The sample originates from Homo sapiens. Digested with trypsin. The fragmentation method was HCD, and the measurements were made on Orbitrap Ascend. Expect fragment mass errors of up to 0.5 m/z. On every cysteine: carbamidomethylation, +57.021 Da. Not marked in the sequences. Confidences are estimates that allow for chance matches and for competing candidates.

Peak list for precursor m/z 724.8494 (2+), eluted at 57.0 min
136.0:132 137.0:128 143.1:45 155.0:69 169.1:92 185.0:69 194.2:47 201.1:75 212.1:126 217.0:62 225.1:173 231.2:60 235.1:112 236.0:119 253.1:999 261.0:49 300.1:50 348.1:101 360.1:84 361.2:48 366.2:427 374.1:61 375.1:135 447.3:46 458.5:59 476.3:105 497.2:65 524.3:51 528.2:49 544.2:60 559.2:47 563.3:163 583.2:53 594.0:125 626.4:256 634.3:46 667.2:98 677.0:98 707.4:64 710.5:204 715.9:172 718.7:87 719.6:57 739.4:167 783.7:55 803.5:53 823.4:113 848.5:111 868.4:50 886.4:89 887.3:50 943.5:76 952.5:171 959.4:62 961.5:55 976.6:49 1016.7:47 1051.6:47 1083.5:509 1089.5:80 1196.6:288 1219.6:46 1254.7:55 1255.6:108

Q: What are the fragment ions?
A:
  155.0 y1
  212.1 y2
  375.1 y3
  476.3 y4
  563.3 y5
  710.5 y6
  823.4 y7
  952.5 y8
  1083.5 y9
  1196.6 y10
  253.1 b2
  366.2 b3
  497.2 b4
  626.4 b5
  739.4 b6
  886.4 b7
  194.2 y2-H2O
  235.1 b2-H2O
  348.1 b3-H2O
  868.4 b7-H2O
  1219.6 b10-H2O
  225.1 a2
  715.9 precursor-H2O^2+
  136.0 imm. Y
  887.3 b7 13C

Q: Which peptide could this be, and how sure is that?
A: DHIMEIFSTYGK(+8.01)
Confidence: near certain, 99%